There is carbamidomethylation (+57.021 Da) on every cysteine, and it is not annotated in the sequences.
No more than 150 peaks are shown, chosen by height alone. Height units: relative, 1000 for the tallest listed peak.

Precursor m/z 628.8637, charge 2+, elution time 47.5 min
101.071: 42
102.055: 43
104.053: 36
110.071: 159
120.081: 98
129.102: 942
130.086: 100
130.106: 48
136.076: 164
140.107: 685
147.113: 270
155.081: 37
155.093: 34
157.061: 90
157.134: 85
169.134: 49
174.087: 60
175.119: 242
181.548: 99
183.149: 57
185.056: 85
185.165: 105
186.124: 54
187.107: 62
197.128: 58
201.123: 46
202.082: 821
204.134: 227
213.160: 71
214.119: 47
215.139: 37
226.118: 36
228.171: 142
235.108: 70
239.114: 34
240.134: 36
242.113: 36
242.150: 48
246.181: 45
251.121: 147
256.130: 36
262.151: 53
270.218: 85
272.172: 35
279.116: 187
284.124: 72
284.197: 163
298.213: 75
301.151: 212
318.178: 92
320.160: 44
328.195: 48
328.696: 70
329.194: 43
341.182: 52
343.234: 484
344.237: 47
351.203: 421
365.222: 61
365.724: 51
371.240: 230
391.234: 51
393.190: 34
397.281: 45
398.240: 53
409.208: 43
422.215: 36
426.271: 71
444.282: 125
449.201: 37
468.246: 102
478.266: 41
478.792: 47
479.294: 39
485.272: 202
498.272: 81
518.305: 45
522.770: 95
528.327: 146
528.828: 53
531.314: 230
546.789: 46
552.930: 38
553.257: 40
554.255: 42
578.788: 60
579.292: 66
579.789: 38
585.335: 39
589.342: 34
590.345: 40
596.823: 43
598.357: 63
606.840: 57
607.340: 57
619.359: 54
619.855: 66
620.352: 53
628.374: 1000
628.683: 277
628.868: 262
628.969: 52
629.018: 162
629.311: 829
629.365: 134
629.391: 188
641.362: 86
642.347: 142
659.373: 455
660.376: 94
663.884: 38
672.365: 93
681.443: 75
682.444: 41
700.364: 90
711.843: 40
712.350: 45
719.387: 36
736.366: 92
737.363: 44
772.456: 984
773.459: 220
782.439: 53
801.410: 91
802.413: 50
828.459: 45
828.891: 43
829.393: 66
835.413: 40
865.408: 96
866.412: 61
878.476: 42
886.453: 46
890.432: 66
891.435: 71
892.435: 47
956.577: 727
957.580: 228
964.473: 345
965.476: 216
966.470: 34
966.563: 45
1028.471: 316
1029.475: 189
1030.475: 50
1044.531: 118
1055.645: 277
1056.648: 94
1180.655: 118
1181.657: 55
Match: SNVK(prop)IQSTPVK
Confidence in the match: highly likely, 90%
Mods: propionylation on K4; Mass error: -0.6 ppm; Intensity explained: 45%; Bonds covered: 9 of 10; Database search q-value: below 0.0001
Peaks accounted for:
* 147.113 = y1
* 246.181 = y2
* 343.234 = y3
* 444.282 = y4
* 531.314 = y5
* 659.373 = y6
* 772.456 = y7
* 956.577 = y8
* 478.792 = y8^2
* 1055.645 = y9
* 528.327 = y9^2
* 202.082 = b2
* 301.151 = b3
* 485.272 = b4
* 598.357 = b5
* 129.102 = y1-H2O
* 130.086 = y1-NH3
* 228.171 = y2-H2O
* 426.271 = y4-H2O
* 641.362 = y6-H2O
* 642.347 = y6-NH3
* 185.056 = b2-NH3
* 284.124 = b3-NH3
* 468.246 = b4-NH3
* 174.087 = a2
* 619.855 = parent-H2O^2
* 628.868 = parent^2
* 169.134 = internal PV-CO
* 186.124 = internal NV-CO
* 197.128 = internal PV
* 214.119 = internal NV
* 242.150 = internal IQ
* 270.218 = internal K(prop)I-CO
* 284.197 = internal VK(prop)
* 298.213 = internal K(prop)I
* 397.281 = internal VK(prop)I
* 398.240 = internal NVK(prop)
* 101.071 = Q immonium
* 130.106 = y1-H2O iso1
* 344.237 = y3 iso1
* 479.294 = y8^2 iso1
* 528.828 = y9^2 iso1
* 620.352 = parent-H2O^2 iso1
* 660.376 = y6 iso1
* 773.459 = y7 iso1
* 957.580 = y8 iso1
* 1056.648 = y9 iso1

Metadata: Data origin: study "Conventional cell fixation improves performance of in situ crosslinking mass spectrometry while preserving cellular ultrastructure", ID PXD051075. The study's record names Escherichia coli and Homo sapiens. Cleavage enzyme: trypsin. MS2 spectra: HCD, acquired on Orbitrap Eclipse.